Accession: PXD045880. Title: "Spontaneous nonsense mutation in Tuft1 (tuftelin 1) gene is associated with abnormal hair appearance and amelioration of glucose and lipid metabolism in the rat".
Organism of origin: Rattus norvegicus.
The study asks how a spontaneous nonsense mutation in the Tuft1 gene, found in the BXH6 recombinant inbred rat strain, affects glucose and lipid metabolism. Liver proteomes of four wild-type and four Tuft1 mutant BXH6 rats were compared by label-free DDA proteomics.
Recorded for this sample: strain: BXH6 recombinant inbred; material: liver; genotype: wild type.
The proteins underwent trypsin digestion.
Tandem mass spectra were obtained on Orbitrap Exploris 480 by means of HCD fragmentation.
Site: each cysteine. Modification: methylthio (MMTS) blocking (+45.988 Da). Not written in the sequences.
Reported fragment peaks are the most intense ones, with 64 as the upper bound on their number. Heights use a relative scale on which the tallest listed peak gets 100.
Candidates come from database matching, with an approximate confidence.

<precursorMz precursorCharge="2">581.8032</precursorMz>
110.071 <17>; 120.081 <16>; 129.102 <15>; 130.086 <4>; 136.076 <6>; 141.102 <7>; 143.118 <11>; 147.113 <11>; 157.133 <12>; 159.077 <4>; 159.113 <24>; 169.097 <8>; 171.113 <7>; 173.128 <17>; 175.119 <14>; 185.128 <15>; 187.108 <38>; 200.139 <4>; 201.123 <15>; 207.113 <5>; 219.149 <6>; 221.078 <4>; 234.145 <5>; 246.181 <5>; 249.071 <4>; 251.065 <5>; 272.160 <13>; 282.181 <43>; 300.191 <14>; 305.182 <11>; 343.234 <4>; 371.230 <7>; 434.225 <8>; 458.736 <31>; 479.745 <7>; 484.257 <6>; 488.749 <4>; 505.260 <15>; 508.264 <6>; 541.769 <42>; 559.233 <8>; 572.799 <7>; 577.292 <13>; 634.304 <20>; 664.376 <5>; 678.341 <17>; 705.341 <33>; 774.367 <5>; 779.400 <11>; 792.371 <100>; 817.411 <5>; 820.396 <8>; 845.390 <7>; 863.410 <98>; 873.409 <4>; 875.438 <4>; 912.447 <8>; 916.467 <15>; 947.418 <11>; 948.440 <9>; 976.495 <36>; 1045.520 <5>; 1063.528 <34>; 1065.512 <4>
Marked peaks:
- y1-H2O, 129.10
- y1-NH3, 130.09
- y1, 147.11
- LA-CO internal, 157.13
- AS internal, 159.08
- a2, 159.11
- b2-H2O, 169.10
- SL-CO internal, 173.13
- LA internal, 185.13
- b2, 187.11
- SL internal, 201.12
- y2, 234.15
- SLA internal, 272.16
- b3-H2O, 282.18
- b3, 300.19
- y3, 305.18
- a4, 343.23
- b4, 371.23
- y4, 434.23
- y10-H2O++, 479.75
- y10++, 488.75
- y5, 505.26
- p-H2O++, 572.80
- y6, 634.30
- y7, 705.34
- y8-H2O, 774.37
- y8, 792.37
- y9, 863.41
- y10, 976.50
- y11-H2O, 1045.52
- y11, 1063.53
Assignment: VSLASAEAEASK - very strong
Molecular formula: C48H83N13O20
Theoretical neutral mass: 1161.5877 Da
Precursor error: +3.5 ppm
Cleavages seen: 11 of 11
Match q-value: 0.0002
Residues whose order the peaks leave open: none